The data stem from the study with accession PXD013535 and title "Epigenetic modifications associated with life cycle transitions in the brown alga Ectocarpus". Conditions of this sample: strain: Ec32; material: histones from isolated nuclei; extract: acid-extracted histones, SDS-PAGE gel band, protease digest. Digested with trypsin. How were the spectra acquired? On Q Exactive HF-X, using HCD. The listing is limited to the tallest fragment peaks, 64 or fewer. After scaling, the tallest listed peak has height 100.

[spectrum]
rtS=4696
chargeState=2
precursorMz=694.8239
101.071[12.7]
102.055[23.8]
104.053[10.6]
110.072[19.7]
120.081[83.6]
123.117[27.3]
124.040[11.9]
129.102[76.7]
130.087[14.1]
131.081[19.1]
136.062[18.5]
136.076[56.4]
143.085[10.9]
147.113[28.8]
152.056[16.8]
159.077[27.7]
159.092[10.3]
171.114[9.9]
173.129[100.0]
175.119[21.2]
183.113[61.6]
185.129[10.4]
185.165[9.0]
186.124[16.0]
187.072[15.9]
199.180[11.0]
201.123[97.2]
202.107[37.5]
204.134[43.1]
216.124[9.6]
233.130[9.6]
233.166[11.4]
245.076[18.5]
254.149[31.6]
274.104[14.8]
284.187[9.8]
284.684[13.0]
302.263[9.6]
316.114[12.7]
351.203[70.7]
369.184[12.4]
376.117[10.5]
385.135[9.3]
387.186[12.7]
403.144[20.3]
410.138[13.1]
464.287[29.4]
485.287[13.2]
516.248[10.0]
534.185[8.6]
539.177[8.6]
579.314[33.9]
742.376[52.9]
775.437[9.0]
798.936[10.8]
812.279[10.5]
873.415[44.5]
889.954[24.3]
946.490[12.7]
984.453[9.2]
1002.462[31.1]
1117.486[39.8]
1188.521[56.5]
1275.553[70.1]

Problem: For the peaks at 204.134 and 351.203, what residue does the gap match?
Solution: The residue matching the gap of 147.069 is phenylalanine (F), residue mass 147.068.

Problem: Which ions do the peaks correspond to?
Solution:
  147.113 y1 +K
  204.134 y2 +G
  351.203 y3 +F
  464.287 y4 +I
  579.314 y5 +D
  742.376 y6 +Y
  873.415 y7 +M
  1002.462 y8 +E
  1117.486 y9 +D
  1188.521 y10 +A
  1275.553 y11 +S
  201.123 b2 +IS
  387.186 b4 +AD
  129.102 y1-H2O
  130.087 y1-NH3
  186.124 y2-H2O
  984.453 y8-H2O
  183.113 b2-H2O
  254.149 b3-H2O
  173.129 a2
  131.081 int(SA-CO)
  159.077 int(SA)
  187.072 int(AD)
  245.076 int(DE)
  274.104 int(SAD)
  316.114 int(ADE)
  376.117 int(DEM)
  403.144 int(SADE)
  410.138 int(MYD)
  539.177 int(DEMY)
  102.055 Imm-E
  104.053 Imm-M
  120.081 Imm-F
  136.076 Imm-Y

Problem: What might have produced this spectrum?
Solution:
* ISADEMYDIFGK (firm, 99%)

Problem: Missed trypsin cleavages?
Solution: Zero missed sites.